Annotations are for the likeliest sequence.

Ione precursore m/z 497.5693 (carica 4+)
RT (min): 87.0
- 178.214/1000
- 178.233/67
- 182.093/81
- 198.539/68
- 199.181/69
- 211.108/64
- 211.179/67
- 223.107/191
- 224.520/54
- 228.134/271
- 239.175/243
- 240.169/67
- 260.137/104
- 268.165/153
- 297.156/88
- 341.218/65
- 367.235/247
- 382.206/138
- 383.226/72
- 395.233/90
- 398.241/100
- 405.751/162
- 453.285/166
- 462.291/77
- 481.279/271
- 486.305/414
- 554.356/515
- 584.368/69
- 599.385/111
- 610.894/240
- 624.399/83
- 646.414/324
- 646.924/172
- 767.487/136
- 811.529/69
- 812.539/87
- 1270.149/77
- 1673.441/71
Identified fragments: {"y7 2+": 405.751, "y8 2+": 462.291, "y10 2+": 554.356, "y11 2+": 610.894, "y12 2+": 646.414, "b2": 228.134, "b3": 341.218, "b6": 767.487, "y8-H2O 2+": 453.285, "b2-NH3": 211.108}
Rank 1: VQLIK(gg)ALLALPIRPATR, fairly high, 90%
Modified residues: a diglycine remnant of ubiquitin on K5; Molecular formula: C91H163N27O22; Calculated monoisotopic mass: 1986.2466 Da; Precursor mass error: +0.8 ppm; Explained intensity: 32%; Bonds covered: 7 of 16; Precursor neutral mass: 1986.248 Da

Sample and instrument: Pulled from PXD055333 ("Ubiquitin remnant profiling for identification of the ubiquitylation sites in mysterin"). The sample originates from Homo sapiens. Enzyme: trypsin. Note that the data were acquired on Orbitrap Fusion Lumos with HCD fragmentation.